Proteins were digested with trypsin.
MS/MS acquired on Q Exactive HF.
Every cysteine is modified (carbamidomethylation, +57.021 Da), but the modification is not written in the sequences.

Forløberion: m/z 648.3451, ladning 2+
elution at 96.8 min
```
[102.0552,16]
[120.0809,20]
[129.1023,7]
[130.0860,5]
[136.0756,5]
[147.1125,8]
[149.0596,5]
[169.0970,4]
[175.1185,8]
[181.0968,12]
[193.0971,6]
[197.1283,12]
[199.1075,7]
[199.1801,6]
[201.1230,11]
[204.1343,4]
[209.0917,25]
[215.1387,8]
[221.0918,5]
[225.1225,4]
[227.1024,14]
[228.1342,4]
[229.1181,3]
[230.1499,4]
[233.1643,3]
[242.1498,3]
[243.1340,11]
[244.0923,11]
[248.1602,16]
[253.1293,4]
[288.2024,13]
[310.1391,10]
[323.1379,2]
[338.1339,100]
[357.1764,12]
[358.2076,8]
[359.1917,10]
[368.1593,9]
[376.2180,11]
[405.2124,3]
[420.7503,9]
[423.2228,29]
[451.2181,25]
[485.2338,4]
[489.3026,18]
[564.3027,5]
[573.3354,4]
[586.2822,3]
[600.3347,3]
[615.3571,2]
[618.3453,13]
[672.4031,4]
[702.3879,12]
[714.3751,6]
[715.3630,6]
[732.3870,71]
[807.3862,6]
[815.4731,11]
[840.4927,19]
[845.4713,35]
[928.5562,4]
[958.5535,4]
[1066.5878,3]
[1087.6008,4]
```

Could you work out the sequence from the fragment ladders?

For the precursor at m/z 648.3451 in charge state 2+, the neutral mass is 1294.676 Da.

The y-ion series, read from the C-terminus, with a start of 19.018 (water plus a proton):
y1 147.1125: +128.0947 = K
y2 248.1602: +101.0477 = T
y3 376.2180: +128.0578 = Q
y4 489.3026: +113.0846 = L/I
y5 618.3453: +129.0427 = E
y6 732.3870: +114.0417 = N
y7 845.4713: +113.0843 = L/I
y8 958.5535: +113.0822 = L/I
y9 1087.6008: +129.0473 = E
Gap between the last y ion and the whole peptide (MH+): 208.08 = a mass that would fit A + H

The b-ion series, read from the N-terminus, with a start of 1.007 (one proton):
b2 209.0917: +208.0844 = a mass that would fit A + H
b3 338.1339: +129.0422 = E
b4 451.2181: +113.0842 = L/I
b5 564.3027: +113.0846 = L/I
b7 807.3862: +243.0835 = a mass that would fit D + Q, or E + N, or G + W

These singly charged ions give only part of the sequence: [gap 208.0844]ELLNELQTK. L stands for leucine or isoleucine, which have the same mass.

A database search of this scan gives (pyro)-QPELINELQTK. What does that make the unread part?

208.0844 = (pyro)-QP (calculated 208.085)
Whole peptide: calculated 1294.677 Da, measured 1294.676.

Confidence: almost certain, 99%
Annotation: y1 147.11, y2 248.16, y3 376.22, y4 489.30, y5 618.35, y6 732.39, y7 845.47, y8 958.55, y9 1087.60, b2 209.09, b3 338.13, b4 451.22, b5 564.30, b7 807.39, y1-H2O 129.10, y1-NH3 130.09, y2-H2O 230.15, y3-H2O 358.21, y3-NH3 359.19, y5-H2O 600.33, y6-H2O 714.38, y6-NH3 715.36, a2 181.10, a3 310.14, a4 423.22, int PE-CO 199.11, int EL-CO 215.14, int EL-H2O 225.12, int PE 227.10, int IN 228.13, int LQ 242.15, int EL 243.13, int NE 244.09, int INE 357.18, int NELQ 485.23, imm E 102.06